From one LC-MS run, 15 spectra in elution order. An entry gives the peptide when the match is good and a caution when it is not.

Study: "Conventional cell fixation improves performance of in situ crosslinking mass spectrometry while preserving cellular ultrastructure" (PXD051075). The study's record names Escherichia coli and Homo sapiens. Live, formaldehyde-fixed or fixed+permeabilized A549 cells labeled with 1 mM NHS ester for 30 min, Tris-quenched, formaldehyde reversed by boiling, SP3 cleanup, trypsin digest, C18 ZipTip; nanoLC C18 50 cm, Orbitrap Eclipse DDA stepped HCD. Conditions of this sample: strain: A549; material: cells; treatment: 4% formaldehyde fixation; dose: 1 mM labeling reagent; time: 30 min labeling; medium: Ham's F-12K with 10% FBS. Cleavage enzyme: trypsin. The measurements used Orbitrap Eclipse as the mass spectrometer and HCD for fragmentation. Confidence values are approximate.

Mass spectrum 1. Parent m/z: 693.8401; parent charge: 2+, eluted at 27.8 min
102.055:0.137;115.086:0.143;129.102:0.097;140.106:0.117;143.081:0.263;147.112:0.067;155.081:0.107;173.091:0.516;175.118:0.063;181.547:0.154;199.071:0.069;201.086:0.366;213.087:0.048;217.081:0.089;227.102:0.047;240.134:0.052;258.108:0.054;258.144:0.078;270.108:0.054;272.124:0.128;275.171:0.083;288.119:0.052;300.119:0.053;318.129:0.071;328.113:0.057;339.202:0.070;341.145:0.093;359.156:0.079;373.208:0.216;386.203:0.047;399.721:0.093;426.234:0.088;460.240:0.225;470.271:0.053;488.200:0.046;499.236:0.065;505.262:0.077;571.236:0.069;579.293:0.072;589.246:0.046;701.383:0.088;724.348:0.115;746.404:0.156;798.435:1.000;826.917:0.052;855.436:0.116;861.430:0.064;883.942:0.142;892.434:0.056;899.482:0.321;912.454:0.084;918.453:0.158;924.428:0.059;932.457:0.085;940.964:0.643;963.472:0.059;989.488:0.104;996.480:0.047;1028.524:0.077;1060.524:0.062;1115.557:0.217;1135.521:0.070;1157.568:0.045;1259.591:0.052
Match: AAESETPGK(+56.03)SPEK (confidence 90%)
PTMs: propionylation on K9
Theoretical neutral mass: 1385.6674 Da
Share of listed intensity explained: 62%
Bond coverage: 9 of 12
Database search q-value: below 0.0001
Protein's organism: Homo sapiens
Residues the ladder does not order: G8-K9, P11-E12
Fragment ions:
102.055	immonium E
115.086	a2
129.102	y1-H2O
143.081	b2
147.112	y1
155.081	internal PG
173.091	internal AE-CO
199.071	internal ES-H2O
201.086	internal AE
217.081	internal ES
227.102	internal PE
258.144	y2-H2O
270.108	internal AES-H2O
272.124	b3
288.119	internal AES
300.119	internal SET-H2O
318.129	internal SET
339.202	internal PGK(+56.03)
341.145	b4-H2O
359.156	b4
373.208	y3
399.721	y7++
426.234	internal PGK(+56.03)S
460.240	y4
488.200	b5
571.236	b6-H2O
589.246	b6
701.383	y6
798.435	y7
899.482	y8
1028.524	y9
1115.557	y10

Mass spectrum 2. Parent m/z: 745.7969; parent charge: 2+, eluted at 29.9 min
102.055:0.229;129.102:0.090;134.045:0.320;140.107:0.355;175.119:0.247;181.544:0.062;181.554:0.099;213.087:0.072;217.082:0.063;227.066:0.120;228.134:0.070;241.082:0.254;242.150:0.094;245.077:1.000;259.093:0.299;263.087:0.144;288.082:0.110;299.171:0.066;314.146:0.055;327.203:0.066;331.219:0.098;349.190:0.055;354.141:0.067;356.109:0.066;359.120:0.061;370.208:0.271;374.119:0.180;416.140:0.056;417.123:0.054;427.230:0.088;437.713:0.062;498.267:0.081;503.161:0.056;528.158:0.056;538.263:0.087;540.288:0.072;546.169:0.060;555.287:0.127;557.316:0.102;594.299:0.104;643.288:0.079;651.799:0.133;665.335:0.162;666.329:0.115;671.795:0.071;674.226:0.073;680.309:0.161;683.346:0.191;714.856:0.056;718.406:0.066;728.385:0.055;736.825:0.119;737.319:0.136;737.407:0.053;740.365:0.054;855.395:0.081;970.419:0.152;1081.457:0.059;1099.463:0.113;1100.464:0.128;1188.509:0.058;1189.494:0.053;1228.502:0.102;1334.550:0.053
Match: (+56.03)-KGQGGAGAGDDEEED (confidence 60%); alternatively K(+56.03)GQGGAGAGDDEEED (confidence 25%)
Same sequence; the site is what is uncertain.
Protein's organism: Homo sapiens
Fragment ions (top candidate):
102.055	immonium E
134.045	y1
241.082	internal EE-H2O
242.150	b2
245.077	y2-H2O
259.093	internal EE
263.087	y2
288.082	internal GDD
314.146	internal QGGA
359.120	internal AGDD
370.208	b3
374.119	y3-H2O
417.123	internal GDDE
427.230	b4
503.161	y4-H2O
538.263	b6-NH3
555.287	b6
594.299	b7-H2O
665.335	b8-H2O
683.346	b8
740.365	b9
855.395	b10
970.419	b11
1081.457	b12-H2O
1099.463	b12
1100.464	b12 iso1
1228.502	b13

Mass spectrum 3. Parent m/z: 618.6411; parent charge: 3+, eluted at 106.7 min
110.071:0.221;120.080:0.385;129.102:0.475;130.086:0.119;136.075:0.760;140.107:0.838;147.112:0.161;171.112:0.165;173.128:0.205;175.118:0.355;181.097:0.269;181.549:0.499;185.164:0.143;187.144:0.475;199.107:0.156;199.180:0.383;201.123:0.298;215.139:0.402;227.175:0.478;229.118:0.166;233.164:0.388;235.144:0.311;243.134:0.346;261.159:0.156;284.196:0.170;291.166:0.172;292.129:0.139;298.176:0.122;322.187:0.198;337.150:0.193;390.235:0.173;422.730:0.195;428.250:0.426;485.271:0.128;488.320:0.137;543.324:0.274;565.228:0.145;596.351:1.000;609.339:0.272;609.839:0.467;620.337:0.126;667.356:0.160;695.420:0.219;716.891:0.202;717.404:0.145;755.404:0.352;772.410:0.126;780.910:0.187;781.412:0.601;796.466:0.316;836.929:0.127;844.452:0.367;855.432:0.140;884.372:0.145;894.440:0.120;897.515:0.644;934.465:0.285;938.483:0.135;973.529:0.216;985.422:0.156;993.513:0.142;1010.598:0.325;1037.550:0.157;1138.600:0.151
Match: RDLAK(+56.03)DITSDTSGDFR with an M+1 precursor (confidence 40%)
Fragment ions:
120.080	immonium F
175.118	y1
322.187	y2
485.271	b8++
755.404	b6
884.372	y8
985.422	y9

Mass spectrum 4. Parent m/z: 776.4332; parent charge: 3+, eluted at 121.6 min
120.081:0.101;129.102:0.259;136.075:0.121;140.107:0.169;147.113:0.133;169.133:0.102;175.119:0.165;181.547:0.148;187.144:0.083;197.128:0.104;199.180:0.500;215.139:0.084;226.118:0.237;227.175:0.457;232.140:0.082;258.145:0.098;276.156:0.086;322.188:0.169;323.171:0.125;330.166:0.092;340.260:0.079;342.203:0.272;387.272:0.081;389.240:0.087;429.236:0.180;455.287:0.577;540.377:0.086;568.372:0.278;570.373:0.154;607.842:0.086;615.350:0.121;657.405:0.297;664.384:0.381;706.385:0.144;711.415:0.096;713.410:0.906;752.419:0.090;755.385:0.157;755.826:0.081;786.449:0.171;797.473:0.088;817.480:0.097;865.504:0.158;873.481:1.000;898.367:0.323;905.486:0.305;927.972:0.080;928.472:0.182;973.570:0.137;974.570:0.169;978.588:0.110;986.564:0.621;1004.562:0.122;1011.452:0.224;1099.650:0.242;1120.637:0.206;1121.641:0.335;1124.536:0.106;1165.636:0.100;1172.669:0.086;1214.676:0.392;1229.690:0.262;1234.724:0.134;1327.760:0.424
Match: K(+56.03)HGVYNPNKIFGVTTLDIVR (confidence 40%)
Fragment ions:
120.081	immonium F
136.075	immonium Y
175.119	y1
322.188	b2
387.272	y3
706.385	b12++
755.385	b6
817.480	y7
973.570	y9
974.570	y9 iso1
1120.637	y10

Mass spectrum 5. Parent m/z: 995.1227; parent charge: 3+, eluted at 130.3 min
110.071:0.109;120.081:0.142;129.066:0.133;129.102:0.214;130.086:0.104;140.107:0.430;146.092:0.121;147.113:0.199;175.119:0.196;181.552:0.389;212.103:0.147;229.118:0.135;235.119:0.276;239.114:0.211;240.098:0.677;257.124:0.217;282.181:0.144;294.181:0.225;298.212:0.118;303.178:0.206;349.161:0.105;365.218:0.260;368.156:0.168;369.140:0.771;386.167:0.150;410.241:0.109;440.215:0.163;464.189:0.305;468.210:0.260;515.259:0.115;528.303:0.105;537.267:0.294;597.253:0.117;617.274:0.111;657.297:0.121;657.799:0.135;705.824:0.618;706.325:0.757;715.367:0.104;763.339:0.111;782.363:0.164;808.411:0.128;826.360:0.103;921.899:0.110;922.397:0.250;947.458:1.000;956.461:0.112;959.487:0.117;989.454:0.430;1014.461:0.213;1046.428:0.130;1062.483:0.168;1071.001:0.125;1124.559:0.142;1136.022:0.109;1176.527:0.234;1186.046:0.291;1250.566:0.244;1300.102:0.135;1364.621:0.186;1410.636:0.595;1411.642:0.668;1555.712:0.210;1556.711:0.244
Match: QQEVETELK(+56.03)MWDPHNDPNAQGDAFK (confidence 85%)
PTMs: propionylation on K9
Theoretical neutral mass: 2982.3454 Da
Share of listed intensity explained: 71%
Bond coverage: 13 of 24
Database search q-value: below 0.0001
Protein's organism: Homo sapiens
Residues the ladder does not order: V4-K9, M10-W11, P17-Q20, G21-D22
Fragment ions:
110.071	immonium H
120.081	immonium F
129.102	y1-H2O
130.086	y1-NH3
147.113	y1
212.103	internal PN
229.118	internal EV
235.119	internal PH
239.114	b2-H2O
240.098	b2-NH3
257.124	b2
294.181	y2
298.212	internal LK(+56.03)
349.161	internal PHN
365.218	y3
368.156	b3-H2O
369.140	b3-NH3
386.167	b3
464.189	internal DPHN
468.210	b4-NH3
528.303	internal TELK(+56.03)
537.267	y5
597.253	b5-NH3
617.274	internal K(+56.03)MWD
657.297	y12++
657.799	y12++ iso1
705.824	y13++
706.325	y13++ iso1
763.339	y14++
826.360	b7-H2O
921.899	y16++
947.458	y9
989.454	p-NH3+++
1062.483	y10
1176.527	y11
1410.636	y13
1411.642	y13 iso1
1555.712	b12-H2O
1556.711	b12-H2O iso1

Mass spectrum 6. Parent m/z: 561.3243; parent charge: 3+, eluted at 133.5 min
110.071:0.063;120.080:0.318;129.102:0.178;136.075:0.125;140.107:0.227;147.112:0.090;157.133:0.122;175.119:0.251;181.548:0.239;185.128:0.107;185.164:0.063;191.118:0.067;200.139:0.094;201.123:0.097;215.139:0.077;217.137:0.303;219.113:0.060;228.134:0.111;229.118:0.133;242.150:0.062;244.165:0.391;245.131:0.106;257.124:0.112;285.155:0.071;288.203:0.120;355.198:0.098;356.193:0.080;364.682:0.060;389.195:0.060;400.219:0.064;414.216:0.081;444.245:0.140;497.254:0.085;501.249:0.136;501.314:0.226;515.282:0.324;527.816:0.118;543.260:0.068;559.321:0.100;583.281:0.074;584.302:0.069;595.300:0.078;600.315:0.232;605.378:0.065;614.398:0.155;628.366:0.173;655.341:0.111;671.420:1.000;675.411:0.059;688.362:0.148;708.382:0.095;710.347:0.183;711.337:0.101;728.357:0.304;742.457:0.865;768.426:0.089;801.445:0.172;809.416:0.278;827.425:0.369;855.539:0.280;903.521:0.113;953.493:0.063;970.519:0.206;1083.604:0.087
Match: QATK(+56.03)DAGVIAGLNVLR (confidence 80%)
Fragment ions:
157.133	internal IA-CO
175.119	y1
185.128	internal IA
200.139	internal LN-CO
228.134	internal LN
242.150	internal IAG
285.155	internal GLN
288.203	y2
356.193	internal AGLN
364.682	b7++
414.216	b8++
501.314	y4
614.398	y5
671.420	y6
710.347	b7-H2O
711.337	b7-NH3
728.357	b7
742.457	y7
809.416	b8-H2O
827.425	b8
855.539	y8

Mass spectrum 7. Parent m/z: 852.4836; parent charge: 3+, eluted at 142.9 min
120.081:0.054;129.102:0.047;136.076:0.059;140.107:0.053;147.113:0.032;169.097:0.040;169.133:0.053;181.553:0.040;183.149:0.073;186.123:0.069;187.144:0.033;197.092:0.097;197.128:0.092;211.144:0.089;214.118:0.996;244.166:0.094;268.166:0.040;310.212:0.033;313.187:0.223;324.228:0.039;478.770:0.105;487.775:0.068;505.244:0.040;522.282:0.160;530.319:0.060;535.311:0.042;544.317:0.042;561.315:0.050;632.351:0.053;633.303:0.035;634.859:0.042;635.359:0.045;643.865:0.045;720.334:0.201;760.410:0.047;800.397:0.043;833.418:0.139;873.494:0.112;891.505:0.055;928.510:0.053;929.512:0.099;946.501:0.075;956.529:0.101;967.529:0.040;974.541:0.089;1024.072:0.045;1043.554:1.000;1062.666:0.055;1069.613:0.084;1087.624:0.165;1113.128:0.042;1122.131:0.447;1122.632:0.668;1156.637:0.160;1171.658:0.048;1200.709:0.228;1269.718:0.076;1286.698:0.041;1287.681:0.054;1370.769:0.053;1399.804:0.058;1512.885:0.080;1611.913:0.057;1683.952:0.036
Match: VNVPVIGGHAGK(+56.03)TIIPLISQC(+57.02)TPK (confidence 90%)
PTMs: propionylation on K12 and carbamidomethylation on C21
Theoretical neutral mass: 2554.4305 Da
Share of listed intensity explained: 75%
Bond coverage: 17 of 23
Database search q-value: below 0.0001
Protein's organism: Homo sapiens
Residues the ladder does not order: V1-N2, P4-V5, G7-H9, G11-K12, C21-T22
Fragment ions:
129.102	y1-H2O
147.113	y1
169.133	internal VP-CO
183.149	internal IP-CO
186.123	a2
197.092	b2-NH3
197.128	internal VP
211.144	internal IP
214.118	b2
244.166	y2
310.212	internal PVI
313.187	b3
324.228	internal IIP
505.244	y4
522.282	y9++
561.315	internal PVIGGH
633.303	y5
634.859	b13-H2O++
635.359	y11++
643.865	b13++
720.334	y6
833.418	y7
873.494	b9
946.501	y8
967.529	y18++
1024.072	y19++
1043.554	y9
1113.128	y21-H2O++
1122.131	y21++
1122.632	y21++ iso1
1156.637	y10
1171.658	y22++
1269.718	y11
1370.769	y12
1399.804	b14
1512.885	b15
1611.913	y14

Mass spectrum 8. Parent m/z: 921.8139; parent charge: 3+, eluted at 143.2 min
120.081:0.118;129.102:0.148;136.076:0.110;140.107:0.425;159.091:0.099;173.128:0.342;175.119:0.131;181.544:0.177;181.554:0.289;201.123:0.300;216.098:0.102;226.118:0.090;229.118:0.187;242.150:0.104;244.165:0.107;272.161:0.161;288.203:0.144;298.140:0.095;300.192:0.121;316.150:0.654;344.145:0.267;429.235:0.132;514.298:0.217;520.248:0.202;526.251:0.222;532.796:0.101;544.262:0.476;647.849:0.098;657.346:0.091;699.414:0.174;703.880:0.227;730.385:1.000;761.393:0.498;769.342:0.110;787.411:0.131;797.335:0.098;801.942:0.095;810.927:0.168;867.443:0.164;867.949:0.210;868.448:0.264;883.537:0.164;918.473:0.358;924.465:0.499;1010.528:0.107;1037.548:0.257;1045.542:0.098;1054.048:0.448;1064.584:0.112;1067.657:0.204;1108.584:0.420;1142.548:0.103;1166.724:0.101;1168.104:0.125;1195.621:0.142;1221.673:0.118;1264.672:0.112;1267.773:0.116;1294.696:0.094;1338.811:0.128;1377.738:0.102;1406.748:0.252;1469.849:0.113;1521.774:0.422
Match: SLDLDISK(+57.02)TNVNGGAIALGHPLGGSGSR (confidence 70%)
Fragment ions:
173.128	a2
175.119	y1
201.123	b2
216.098	internal TN
229.118	internal LD
242.150	internal GAI
298.140	b3-H2O
316.150	b3
344.145	internal DLD
429.235	b4
520.248	y6
526.251	b5-H2O
544.262	b5
657.346	b6
703.880	y16++
730.385	y8
867.443	y9
924.465	y10
1010.528	y21++
1037.548	y11
1045.542	y22-NH3++
1054.048	y22++
1108.584	y12
1168.104	y24++
1221.673	y13
1406.748	y16

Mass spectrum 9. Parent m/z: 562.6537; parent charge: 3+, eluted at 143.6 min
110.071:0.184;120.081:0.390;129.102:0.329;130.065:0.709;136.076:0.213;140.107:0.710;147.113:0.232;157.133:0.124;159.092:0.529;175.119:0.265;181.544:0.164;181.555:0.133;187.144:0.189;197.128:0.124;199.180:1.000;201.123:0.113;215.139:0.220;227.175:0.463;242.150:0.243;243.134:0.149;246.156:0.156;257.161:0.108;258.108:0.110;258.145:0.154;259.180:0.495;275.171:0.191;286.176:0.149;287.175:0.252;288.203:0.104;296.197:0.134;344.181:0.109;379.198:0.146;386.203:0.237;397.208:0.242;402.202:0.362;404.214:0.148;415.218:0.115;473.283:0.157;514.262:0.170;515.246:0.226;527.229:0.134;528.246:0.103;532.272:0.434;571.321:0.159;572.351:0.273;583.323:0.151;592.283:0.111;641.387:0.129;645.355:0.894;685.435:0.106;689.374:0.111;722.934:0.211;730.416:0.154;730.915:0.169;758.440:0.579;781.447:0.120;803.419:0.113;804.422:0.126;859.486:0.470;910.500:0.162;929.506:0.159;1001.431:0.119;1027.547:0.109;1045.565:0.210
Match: LLETK(+56.03)WTLLQEQK (confidence 90%)
PTMs: propionylation on K5
Theoretical neutral mass: 1684.9400 Da
Share of listed intensity explained: 54%
Bond coverage: 9 of 12
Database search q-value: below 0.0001
Protein's organism: Homo sapiens
Residues the ladder does not order: E3-K5
Fragment ions:
129.102	y1-H2O
147.113	y1
159.092	immonium W
187.144	internal TL-CO
197.128	internal TL-H2O
199.180	a2
215.139	internal TL
227.175	b2
242.150	internal LQ
243.134	internal LE
257.161	y2-H2O
258.108	internal QE
258.145	y2-NH3
275.171	y2
286.176	internal TK(+56.03)
344.181	internal LET
386.203	y3-H2O
397.208	internal ETK(+56.03)-H2O
404.214	y3
415.218	internal ETK(+56.03)
514.262	y4-H2O
515.246	y4-NH3
532.272	y4
641.387	b5
645.355	y5
758.440	y6
859.486	y7
910.500	b7-H2O
1027.547	y8-H2O
1045.565	y8

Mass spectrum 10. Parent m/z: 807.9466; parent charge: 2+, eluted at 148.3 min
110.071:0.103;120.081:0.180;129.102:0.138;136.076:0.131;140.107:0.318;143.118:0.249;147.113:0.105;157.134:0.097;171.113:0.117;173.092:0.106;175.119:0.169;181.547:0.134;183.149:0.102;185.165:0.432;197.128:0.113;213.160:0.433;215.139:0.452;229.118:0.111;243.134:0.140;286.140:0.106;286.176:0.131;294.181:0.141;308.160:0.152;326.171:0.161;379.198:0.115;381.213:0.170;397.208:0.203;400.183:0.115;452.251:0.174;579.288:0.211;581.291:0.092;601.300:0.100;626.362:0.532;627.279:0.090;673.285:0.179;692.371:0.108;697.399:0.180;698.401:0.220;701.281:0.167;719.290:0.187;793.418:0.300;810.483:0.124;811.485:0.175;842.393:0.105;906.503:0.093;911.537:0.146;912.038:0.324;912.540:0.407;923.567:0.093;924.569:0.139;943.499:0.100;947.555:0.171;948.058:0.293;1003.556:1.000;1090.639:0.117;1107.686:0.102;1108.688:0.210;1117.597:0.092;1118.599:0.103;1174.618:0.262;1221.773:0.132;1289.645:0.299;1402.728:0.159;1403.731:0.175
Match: LVIN(+0.98)GNPITIFQER (confidence 99%)
PTMs: deamidation on N4
Theoretical neutral mass: 1613.8777 Da
Share of listed intensity explained: 34%
Bond coverage: 10 of 13
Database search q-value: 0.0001
Protein's organism: Homo sapiens
Residues the ladder does not order: L1-V2, F11-E13
Fragment ions:
120.081	immonium F
175.119	y1
185.165	a2
213.160	b2
286.140	internal IN(+0.98)G
400.183	internal IN(+0.98)GN
579.288	y4
692.371	y5
793.418	y6
906.503	y7
1003.556	y8
1117.597	y9
1118.599	y9 iso1
1174.618	y10
1289.645	y11
1402.728	y12
1403.731	y12 iso1

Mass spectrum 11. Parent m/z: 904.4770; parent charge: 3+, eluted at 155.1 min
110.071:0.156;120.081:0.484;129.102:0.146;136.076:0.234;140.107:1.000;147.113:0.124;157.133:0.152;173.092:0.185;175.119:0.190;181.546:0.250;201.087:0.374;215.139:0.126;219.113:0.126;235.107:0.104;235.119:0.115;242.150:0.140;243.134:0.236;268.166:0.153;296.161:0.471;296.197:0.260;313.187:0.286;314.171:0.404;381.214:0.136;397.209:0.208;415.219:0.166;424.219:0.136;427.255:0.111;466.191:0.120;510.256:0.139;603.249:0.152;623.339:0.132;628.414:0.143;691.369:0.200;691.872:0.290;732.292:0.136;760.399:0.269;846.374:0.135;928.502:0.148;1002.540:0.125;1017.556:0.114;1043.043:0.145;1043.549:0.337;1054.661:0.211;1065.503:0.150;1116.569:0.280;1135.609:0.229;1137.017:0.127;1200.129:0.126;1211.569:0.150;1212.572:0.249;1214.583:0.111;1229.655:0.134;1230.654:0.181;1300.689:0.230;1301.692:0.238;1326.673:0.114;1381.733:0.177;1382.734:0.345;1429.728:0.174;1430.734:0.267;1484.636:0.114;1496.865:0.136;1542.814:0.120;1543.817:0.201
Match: EALEK(+56.03)TEK(+56.03)QLEAIDQLHLEYAK (confidence 90%)
PTMs: propionylation on K5 and propionylation on K8
Theoretical neutral mass: 2710.4065 Da
Share of listed intensity explained: 42%
Bond coverage: 13 of 21
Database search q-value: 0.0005
Protein's organism: Homo sapiens
Residues the ladder does not order: E1-A2, E4-K5, T6-Q9, D14-L16, Y20-A21
Fragment ions:
110.071	immonium H
129.102	y1-H2O
136.076	immonium Y
147.113	y1
173.092	a2
201.087	b2
296.161	b3-H2O
314.171	b3
381.214	y3
397.209	internal EK(+56.03)T-H2O
415.219	internal EK(+56.03)T
427.255	internal LEK(+56.03)
510.256	y4
623.339	y5
760.399	y6
1043.043	y17++
1043.549	y17++ iso1
1116.569	y9
1229.655	y10
1230.654	y10 iso1
1300.689	y11
1301.692	y11 iso1
1429.728	y12
1430.734	y12 iso1
1542.814	y13
1543.817	y13 iso1

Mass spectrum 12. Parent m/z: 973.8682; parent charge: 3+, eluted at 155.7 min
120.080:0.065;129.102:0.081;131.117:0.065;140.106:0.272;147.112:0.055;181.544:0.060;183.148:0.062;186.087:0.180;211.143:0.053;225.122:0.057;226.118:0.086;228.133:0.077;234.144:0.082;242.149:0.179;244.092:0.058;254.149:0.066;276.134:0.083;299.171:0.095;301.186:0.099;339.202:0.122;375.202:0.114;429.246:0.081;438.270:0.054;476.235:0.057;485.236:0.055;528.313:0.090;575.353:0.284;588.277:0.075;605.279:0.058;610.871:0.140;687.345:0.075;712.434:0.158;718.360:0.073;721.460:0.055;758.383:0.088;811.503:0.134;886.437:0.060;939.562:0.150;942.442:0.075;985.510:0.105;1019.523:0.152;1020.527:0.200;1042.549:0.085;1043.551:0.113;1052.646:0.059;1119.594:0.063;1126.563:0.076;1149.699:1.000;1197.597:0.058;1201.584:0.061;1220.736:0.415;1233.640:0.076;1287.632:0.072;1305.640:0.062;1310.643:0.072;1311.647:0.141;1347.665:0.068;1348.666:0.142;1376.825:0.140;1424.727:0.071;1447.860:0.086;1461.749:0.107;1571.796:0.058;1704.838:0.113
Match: ANLPQSFQVDTSK(+56.03)AGVAPLQVK(+56.03)VQGPK (confidence 90%)
PTMs: propionylation on K13 and propionylation on K22
Theoretical neutral mass: 2918.5866 Da
Share of listed intensity explained: 63%
Bond coverage: 18 of 26
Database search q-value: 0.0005
Protein's organism: Homo sapiens
Residues the ladder does not order: A1-N2, P4-F7, D10-T11, S12-K13, G15-V16, G25-P26
Fragment ions:
120.080	immonium F
129.102	y1-H2O
147.112	y1
183.148	internal LP-CO
186.087	b2
211.143	internal LP
226.118	internal PQ
228.133	internal NL
242.149	internal LQ
276.134	internal FQ
299.171	b3
301.186	y3
339.202	internal LPQ
375.202	internal FQV
429.246	y4
438.270	internal PLQV
528.313	y5
575.353	y10++
588.277	internal PQSFQ
610.871	y11++
687.345	internal PQSFQV
712.434	y6
721.460	internal PLQVK(+56.03)V
758.383	b7
811.503	y7
886.437	b8
939.562	y8
985.510	b9
1052.646	y9
1149.699	y10
1201.584	b11
1220.736	y11
1376.825	y13
1447.860	y14

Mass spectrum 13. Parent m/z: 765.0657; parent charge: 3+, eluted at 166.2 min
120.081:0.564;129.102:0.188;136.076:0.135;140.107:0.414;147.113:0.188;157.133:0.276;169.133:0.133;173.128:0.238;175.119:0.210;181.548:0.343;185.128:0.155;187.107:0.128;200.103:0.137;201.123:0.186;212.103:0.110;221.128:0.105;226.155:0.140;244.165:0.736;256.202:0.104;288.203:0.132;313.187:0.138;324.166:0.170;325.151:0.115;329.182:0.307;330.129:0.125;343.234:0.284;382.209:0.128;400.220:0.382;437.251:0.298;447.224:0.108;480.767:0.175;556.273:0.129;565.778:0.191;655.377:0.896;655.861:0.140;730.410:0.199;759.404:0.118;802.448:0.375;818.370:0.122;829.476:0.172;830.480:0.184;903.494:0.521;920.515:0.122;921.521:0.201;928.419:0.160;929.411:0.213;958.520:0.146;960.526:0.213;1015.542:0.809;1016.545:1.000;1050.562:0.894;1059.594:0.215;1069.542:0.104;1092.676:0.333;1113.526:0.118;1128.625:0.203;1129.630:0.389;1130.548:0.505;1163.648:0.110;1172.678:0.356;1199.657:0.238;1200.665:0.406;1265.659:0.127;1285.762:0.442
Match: ALQDFK(+56.03)EGNAIFTFPNTPVK (confidence 80%); alternatively ALQDFK(+56.03)EGNAIFTFPNTVPK (confidence 5%)
The peaks leave doubt about the order of one residue pair.
Fragment ions (top candidate):
120.081	immonium F
129.102	y1-H2O
147.113	y1
157.133	a2
185.128	b2
313.187	b3
343.234	y3
447.224	internal DFK(+56.03)
565.778	b10++
655.377	y6
759.404	b6
802.448	y7
903.494	y8
1050.562	y9
1113.526	b10-NH3
1130.548	b10
1163.648	y10

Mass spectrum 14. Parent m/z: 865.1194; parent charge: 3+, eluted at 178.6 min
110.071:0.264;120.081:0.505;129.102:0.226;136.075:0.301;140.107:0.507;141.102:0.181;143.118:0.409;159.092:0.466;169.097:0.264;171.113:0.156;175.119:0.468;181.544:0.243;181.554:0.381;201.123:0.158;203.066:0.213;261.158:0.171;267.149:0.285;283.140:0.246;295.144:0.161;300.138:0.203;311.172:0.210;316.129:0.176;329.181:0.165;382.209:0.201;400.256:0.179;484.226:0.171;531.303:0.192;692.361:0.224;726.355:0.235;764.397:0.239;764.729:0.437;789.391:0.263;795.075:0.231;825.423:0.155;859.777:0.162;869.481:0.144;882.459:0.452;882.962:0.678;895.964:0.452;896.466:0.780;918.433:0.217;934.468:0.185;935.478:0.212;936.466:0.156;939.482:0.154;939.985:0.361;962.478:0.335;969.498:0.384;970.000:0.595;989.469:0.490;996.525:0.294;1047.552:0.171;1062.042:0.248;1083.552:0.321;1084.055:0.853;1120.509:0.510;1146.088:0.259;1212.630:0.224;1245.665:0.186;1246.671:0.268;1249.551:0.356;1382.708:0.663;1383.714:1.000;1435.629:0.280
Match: GITGVDLFGTTDAVVK(+57.02)HVLEGHDR (confidence 70%)
Fragment ions:
110.071	immonium H
120.081	immonium F
143.118	a2
171.113	b2
175.119	y1
311.172	b4-H2O
329.181	b4
484.226	y4
726.355	y6
825.423	y7
895.964	y16++
896.466	y16++ iso1
962.478	y8
969.498	y17++
970.000	y17++ iso1
1083.552	y19++
1246.671	y10

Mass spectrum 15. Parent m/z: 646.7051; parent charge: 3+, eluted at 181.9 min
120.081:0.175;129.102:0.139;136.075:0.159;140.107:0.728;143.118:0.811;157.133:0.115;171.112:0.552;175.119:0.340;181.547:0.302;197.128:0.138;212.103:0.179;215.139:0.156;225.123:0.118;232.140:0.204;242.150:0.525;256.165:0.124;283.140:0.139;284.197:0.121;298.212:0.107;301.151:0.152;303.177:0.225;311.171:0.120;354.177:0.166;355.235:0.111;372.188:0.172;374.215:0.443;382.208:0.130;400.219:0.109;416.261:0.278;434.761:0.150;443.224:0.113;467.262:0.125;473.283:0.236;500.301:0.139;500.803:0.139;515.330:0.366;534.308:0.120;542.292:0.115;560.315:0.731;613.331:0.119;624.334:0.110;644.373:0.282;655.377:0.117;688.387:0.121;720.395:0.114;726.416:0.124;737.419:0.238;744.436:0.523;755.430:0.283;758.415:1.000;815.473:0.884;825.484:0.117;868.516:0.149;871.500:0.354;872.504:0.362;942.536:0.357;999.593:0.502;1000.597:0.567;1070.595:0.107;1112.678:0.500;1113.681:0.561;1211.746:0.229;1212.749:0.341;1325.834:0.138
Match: QLEK(+56.03)SLLQALNEVK(+56.03)GR (confidence 80%)
Fragment ions:
175.119	y1
225.123	b2-NH3
232.140	y2
242.150	b2
355.235	internal LLQ
416.261	y3
434.761	b7++
515.330	y4
534.308	b9++
624.334	b5-H2O
644.373	y5
737.419	b6-H2O
755.430	b6
758.415	y6
868.516	b7
871.500	y7
872.504	y7 iso1
942.536	y8
1070.595	y9